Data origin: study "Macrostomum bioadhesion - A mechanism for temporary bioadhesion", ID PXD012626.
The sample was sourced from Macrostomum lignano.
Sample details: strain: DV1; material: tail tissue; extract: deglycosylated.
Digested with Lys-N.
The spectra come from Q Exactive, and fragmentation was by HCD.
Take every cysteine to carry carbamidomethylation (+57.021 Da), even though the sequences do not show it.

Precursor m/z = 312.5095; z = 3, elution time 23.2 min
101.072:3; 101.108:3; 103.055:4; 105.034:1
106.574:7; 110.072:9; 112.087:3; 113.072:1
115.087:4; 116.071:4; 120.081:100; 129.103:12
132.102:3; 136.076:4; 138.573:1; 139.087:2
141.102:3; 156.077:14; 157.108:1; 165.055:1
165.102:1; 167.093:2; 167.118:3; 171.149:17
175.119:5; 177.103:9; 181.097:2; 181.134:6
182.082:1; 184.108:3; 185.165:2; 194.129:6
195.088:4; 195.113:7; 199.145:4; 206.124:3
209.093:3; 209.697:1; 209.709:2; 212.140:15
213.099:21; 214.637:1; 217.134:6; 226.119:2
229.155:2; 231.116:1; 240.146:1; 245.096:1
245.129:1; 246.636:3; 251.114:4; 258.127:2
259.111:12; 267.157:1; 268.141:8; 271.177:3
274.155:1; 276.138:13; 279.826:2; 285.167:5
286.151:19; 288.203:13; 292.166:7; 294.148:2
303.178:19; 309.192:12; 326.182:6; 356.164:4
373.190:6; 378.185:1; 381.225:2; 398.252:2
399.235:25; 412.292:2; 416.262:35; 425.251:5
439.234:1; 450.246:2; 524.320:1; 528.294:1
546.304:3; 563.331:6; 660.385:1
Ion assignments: immonium Q (101.072), a_1+ (101.108), immonium R-NH3 (112.087), immonium F (120.081), y_1+ (132.102), b_2++ (138.573), b_2-CH4SO+ (212.140), PF-CO internal (217.134), M(ox)P internal (245.096), PF internal (245.129), b_2-H2O+ (258.127), b_2-NH3+ (259.111), y_2-NH3+ (271.177), b_2+ (276.138), QR internal (285.167), y_2+ (288.203), b_3-CH4SO+ (309.192), b_3-NH3+ (356.164), b_3+ (373.190), y_3-H2O+ (398.252), y_3-NH3+ (399.235), y_3+ (416.262), y_4-NH3+ (546.304), y_4+ (563.331), y_5+ (660.385)
Top hit: KM(ox)PFQRL (0.99)
Monoisotopic mass: 934.5059 Da | Precursor mass error: +0.9 ppm | Share of listed intensity explained: 52% | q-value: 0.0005 | Precursor neutral mass: 934.507 Da | Stretches of unproven order: K1-M2